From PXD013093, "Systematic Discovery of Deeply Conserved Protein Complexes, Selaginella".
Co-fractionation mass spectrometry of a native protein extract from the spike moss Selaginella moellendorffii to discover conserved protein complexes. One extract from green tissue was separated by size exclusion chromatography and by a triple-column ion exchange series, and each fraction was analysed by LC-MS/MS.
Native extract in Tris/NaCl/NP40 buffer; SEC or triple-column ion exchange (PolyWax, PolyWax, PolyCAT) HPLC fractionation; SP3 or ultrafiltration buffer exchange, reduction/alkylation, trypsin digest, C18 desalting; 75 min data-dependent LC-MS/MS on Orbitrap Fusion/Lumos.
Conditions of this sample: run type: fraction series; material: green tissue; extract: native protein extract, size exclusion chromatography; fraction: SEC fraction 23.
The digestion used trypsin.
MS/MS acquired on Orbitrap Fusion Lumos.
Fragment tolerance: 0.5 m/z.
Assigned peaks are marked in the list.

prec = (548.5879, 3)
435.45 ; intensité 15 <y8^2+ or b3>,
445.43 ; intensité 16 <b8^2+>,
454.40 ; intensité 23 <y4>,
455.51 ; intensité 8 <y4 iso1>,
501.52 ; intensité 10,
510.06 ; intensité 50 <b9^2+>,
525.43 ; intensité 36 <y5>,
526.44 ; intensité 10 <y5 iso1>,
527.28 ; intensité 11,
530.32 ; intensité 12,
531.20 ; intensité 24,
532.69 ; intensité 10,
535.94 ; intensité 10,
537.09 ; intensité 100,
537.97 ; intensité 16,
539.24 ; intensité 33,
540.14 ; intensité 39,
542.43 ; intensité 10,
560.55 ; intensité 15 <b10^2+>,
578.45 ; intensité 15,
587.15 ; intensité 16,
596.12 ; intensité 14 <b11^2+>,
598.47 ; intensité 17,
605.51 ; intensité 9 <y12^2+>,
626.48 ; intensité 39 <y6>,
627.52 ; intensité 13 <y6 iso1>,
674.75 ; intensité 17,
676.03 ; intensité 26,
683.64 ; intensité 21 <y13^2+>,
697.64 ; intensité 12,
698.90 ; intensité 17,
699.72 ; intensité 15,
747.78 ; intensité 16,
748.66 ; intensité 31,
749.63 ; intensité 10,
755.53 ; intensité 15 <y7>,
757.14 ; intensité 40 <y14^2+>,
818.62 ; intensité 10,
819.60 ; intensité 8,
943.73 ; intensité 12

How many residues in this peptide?
It contains 15 residues.

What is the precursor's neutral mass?
A neutral mass of 1642.742 Da follows from (m/z − 1.00728) × 3.

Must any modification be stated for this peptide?
No modification to report.

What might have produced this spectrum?
MFRPADGNETAGSYK, 99%

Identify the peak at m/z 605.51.
The m/z 605.51 peak is y12^2+, meaning the last 12 residues (PADGNETAGSYK), charge 2+.

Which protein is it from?
transketolase (SELMODRAFT_161485, D8T6I4), residues 461 to 475 (shared; other genes: 1).